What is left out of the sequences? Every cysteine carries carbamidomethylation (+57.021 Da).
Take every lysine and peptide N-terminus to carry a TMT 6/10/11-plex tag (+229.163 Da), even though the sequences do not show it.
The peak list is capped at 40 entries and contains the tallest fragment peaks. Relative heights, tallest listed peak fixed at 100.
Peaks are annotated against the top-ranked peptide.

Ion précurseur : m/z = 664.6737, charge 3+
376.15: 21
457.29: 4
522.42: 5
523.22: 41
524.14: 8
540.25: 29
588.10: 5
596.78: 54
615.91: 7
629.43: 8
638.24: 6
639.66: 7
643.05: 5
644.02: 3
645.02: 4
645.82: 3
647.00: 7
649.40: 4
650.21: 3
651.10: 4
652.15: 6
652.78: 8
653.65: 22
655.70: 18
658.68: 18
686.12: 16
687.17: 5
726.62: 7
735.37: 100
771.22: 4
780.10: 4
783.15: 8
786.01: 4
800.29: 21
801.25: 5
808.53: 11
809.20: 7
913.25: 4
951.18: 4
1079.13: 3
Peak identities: [(376.15, "y1"), (523.22, "y2"), (686.12, "y3"), (800.29, "y4"), (457.29, "y5++"), (652.15, "b3"), (780.10, "b4"), (951.18, "b6"), (540.25, "b7++"), (596.78, "b8++"), (653.65, "b9++"), (735.37, "b10++"), (808.53, "b11++"), (658.68, "precursor-H2O+++"), (524.14, "y2 13C"), (687.17, "y3 13C"), (801.25, "y4 13C")]
What it could be:
- DFCQGNQLNYFK: high
Modifications: only the fixed ones
Formula: C84[13C]8H136N20[15N]2O25S
Monoisotopic mass: 1990.9977 Da
Backbone bonds with an ion: 8 of 11
From protein: Endoribonuclease Dicer (Dicer1, Q8R418)
Organism: Mus musculus

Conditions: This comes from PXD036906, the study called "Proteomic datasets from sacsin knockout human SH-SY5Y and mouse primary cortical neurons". Sample origin: Mus musculus. The peptides come from proteins digested with trypsin. Fragmentation | CID. Low-resolution MS/MS; allow 0.5 m/z on fragment masses.